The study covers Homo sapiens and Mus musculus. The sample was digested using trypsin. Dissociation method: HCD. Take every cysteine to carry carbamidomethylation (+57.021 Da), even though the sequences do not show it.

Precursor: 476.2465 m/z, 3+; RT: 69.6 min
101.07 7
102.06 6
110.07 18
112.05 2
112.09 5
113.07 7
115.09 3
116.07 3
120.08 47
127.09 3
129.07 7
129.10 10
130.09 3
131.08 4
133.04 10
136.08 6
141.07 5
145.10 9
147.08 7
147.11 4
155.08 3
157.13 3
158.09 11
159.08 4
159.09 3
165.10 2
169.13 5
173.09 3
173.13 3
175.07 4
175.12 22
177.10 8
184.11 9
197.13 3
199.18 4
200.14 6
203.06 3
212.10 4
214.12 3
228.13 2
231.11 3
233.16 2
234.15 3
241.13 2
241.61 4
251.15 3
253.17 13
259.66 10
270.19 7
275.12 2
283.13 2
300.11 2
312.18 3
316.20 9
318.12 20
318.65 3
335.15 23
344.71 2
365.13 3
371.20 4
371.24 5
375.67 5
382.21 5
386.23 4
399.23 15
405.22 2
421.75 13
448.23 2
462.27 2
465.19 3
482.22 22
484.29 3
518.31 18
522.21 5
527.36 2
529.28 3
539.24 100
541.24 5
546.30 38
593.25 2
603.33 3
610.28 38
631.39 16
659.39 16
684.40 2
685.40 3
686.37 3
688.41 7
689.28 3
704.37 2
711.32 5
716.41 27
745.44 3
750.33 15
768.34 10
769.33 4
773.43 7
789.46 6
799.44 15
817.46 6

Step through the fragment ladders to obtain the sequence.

The precursor, m/z 476.2465 with charge state 3+, has neutral mass 1425.718 Da.

y series | from C-terminus | start H2O + H+ (19.018):
y1 175.12: +156.10 = R
y2 335.15: +160.03 = C(+57.02)
y3 482.22: +147.07 = F
y4 539.24: +57.02 = G
y5 610.28: +71.04 = A
y6 711.32: +101.04 = T
y7 768.34: +57.02 = G
The last y ion falls 658.38 short of MH+, which corresponds to an unresolved gap

From a start of one proton (1.007), the b ions read from the N-terminal end:
b2 270.19: +269.18 = a gap that could be L/I + R
b3 399.23: +129.04 = E
b4 546.30: +147.07 = F
b5 659.39: +113.09 = L/I
b6 716.41: +57.02 = G
b7 817.46: +101.05 = T

Together the steps give [269.18]EFLGTAGFCR, with each open stretch written as its mass. L = Leu or Ile.

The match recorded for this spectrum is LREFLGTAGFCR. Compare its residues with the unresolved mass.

The gap of 269.18 is LR, calculated 269.185.
Whole peptide: calculated 1425.719 Da, measured 1425.718.

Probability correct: 99%
Marked peaks: 539.24 -> y4; 120.08 -> imm F; 610.28 -> y5; 546.30 -> b4; 716.41 -> b6; 335.15 -> y2; 482.22 -> y3; 175.12 -> y1; 318.12 -> y2-NH3; 518.31 -> a4; 631.39 -> a5; 659.39 -> b5; 399.23 -> b3; 750.33 -> y7-H2O; 799.44 -> b7-H2O; 253.17 -> b2-NH3; 158.09 -> y1-NH3; 768.34 -> y7; 133.04 -> imm C(cam); 145.10 -> TA-CO internal; 129.07 -> AG internal; 270.19 -> b2; 101.07 -> AG-CO internal; 688.41 -> a6; 789.46 -> a7; 102.06 -> imm E; 817.46 -> b7; 141.07 -> GT-H2O internal; 522.21 -> y4-NH3; 375.67 -> y7-H2O++; 711.32 -> y6; 371.24 -> a3; 112.09 -> imm R-NH3; 382.21 -> b3-NH3; 241.61 -> y3++; 131.08 -> GT-CO internal; 159.08 -> GT internal; 173.09 -> TA internal; 155.08 -> TA-H2O internal; 529.28 -> b4-NH3; 465.19 -> y3-NH3; 127.09 -> b2-NH3++; 365.13 -> GFC internal; 593.25 -> y5-NH3